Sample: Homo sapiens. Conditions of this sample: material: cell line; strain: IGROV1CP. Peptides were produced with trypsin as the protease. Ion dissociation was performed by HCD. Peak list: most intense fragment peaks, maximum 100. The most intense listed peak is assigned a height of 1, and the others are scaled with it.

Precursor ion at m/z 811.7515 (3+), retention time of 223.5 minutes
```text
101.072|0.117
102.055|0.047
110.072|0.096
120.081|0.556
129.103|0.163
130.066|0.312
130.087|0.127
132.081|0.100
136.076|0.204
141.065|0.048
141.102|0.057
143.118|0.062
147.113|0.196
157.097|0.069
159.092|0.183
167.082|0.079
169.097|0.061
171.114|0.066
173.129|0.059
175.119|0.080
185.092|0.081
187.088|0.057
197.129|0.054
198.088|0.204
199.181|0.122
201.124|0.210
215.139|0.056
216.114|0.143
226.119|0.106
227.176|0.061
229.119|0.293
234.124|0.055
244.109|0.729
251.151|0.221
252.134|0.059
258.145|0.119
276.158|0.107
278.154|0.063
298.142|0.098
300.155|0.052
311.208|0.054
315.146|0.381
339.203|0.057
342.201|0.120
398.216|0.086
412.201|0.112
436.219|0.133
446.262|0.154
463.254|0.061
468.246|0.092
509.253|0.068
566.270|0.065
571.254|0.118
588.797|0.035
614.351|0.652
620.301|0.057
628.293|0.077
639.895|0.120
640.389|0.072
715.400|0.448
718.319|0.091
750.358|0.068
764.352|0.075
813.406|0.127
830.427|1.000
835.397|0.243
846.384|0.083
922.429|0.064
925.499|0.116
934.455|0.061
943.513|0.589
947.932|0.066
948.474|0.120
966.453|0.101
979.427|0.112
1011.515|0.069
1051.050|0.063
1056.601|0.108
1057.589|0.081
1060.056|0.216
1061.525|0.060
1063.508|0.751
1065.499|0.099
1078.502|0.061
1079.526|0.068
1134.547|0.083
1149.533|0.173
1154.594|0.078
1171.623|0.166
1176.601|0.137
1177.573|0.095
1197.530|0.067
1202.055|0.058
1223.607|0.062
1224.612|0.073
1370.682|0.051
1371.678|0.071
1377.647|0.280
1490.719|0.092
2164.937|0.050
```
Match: GWAPPGPSPSSGALDLLDTPAGLEK
Probability: 0.99
Modified residues: none | Mass error: +4.2 ppm
Assignments: 147.113 = y1+, 276.158 = y2+, 446.262 = y4+, 614.351 = y6+, 715.400 = y7+, 830.427 = y8+, 943.513 = y9+, 1056.601 = y10+, 1171.623 = y11+, 1011.515 = y21++, 1060.056 = y22++, 244.109 = b2+, 315.146 = b3+, 412.201 = b4+, 509.253 = b5+, 566.270 = b6+, 750.358 = b8+, 934.455 = b10+, 1078.502 = b12+, 1149.533 = b13+, 1377.647 = b15+, 1490.719 = b16+, 129.103 = y1-H2O+, 130.087 = y1-NH3+, 258.145 = y2-H2O+, 130.066 = y2-NH3++, 813.406 = y8-NH3+, 925.499 = y9-H2O+, 463.254 = y9-H2O++, 1154.594 = y11-NH3+, 1051.050 = y22-H2O++, 216.114 = a2+, 141.102 = internal AP-CO, 143.118 = internal GL-CO, 157.097 = internal PS-CO, 167.082 = internal PS-H2O, 169.097 = internal AP, 171.114 = internal GL, 185.092 = internal PS, 199.181 = internal LL-CO, 201.124 = internal LD-CO, 226.119 = internal PAG, 227.176 = internal LL, 229.119 = internal LD, 252.134 = internal PPG, 300.155 = internal ALD, 339.203 = internal PAGL, 342.201 = internal LDL, 436.219 = internal PPGPS, 468.246 = internal PAGLE, 102.055 = immonium E, 159.092 = immonium W